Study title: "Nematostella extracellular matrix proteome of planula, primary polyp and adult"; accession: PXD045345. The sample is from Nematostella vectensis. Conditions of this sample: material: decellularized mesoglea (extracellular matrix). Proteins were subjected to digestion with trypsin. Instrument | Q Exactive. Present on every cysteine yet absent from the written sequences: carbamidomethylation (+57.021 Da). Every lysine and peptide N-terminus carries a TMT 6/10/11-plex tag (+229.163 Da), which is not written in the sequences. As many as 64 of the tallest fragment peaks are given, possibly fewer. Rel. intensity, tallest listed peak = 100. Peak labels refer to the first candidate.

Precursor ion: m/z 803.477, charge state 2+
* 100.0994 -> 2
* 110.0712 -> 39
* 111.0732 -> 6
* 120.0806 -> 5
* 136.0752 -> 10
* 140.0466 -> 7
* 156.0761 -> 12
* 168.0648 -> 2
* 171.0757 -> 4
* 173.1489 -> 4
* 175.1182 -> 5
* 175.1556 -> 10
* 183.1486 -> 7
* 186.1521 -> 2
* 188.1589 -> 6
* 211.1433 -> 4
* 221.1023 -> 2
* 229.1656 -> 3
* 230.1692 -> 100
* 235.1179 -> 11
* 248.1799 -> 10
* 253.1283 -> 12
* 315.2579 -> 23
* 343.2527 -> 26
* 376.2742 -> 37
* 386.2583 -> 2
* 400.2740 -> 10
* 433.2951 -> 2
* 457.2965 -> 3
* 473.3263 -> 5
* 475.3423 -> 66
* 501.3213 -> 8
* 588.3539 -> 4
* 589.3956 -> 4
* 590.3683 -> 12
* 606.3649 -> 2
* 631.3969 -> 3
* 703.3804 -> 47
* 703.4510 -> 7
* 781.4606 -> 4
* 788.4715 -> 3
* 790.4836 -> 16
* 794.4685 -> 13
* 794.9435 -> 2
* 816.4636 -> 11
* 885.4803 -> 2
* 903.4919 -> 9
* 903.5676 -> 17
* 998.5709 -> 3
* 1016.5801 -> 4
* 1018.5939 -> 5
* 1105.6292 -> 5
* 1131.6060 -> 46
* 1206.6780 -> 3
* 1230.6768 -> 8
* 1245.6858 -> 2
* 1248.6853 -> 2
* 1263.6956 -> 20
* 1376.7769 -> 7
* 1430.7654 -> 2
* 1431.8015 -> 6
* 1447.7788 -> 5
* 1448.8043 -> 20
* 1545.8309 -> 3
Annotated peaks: intact tag = 230.1692, a1 = 315.2579, b1 = 343.2527, y1 = 376.2742, b2 = 400.2740, a3 = 473.3263, y2 = 475.3423, b3 = 501.3213, b4 = 588.3539, y3 = 590.3683, b5 = 703.3804, y4 = 703.4510, a6 = 788.4715, y5 = 790.4836, p-H2O²⁺ = 794.4685, b6 = 816.4636, b7-H2O = 885.4803, b7 = 903.4919, y6 = 903.5676, b8-H2O = 998.5709, b8 = 1016.5801, y7 = 1018.5939, y8 = 1105.6292, b9 = 1131.6060, y9 = 1206.6780, b10 = 1230.6768, y10-H2O = 1245.6858, y10 = 1263.6956
Peptide matches:
1. IGTSDISLDVK, very high
Elemental formula: C65[13C]8H126N14[15N]2O23; Monoisotopic mass: 1604.9391 Da; Share of listed intensity explained: 69%; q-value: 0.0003